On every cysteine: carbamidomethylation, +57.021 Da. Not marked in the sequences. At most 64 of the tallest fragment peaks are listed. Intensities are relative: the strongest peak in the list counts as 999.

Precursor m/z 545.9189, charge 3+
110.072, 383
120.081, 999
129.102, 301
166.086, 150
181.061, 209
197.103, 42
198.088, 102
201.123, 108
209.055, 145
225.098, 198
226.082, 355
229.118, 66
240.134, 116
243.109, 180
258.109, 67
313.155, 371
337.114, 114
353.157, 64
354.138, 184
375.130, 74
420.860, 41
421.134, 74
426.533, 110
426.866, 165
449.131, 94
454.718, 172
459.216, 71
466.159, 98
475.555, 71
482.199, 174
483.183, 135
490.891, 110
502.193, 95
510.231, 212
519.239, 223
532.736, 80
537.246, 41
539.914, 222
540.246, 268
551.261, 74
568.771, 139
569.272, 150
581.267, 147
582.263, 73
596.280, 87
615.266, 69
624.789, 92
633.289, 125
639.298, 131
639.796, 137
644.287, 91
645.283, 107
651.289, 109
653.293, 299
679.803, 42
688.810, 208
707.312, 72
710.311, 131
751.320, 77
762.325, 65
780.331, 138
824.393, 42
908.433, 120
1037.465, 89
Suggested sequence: QNQEVEKENSHFF [99%]
Molecular formula: C71H102N20O25 | Calculated mass: 1634.7325 Da | Mass error: +1.4 ppm | Bond coverage: 10 of 12 | From protein: Tubulin-specific chaperone C (TBCC, Q15814) | Protein positions: 48-60 | Organism: Homo sapiens | Precursor neutral mass: 1634.735 Da
Matched peaks:
166.086  y1
313.155  y2
537.246  y4
651.289  y5
780.331  y6
908.433  y7
454.718  y7++
1037.465  y8
519.239  y8++
568.771  y9++
633.289  y10++
243.109  b2
762.325  y6-H2O
510.231  y8-H2O++
688.810  y11-NH3++
225.098  b2-H2O
226.082  b2-NH3
353.157  b3-H2O
354.138  b3-NH3
482.199  b4-H2O
483.183  b4-NH3
581.267  b5-H2O
710.311  b6-H2O
653.293  b11-H2O++
539.914  parent-H2O+++
540.246  parent-NH3+++
201.123  EV-CO internal
229.118  EV internal
258.109  QE internal
110.072  immonium H
120.081  immonium F
569.272  y9++ iso1

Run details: The sample under study is from Homo sapiens. Ions fragmented via HCD.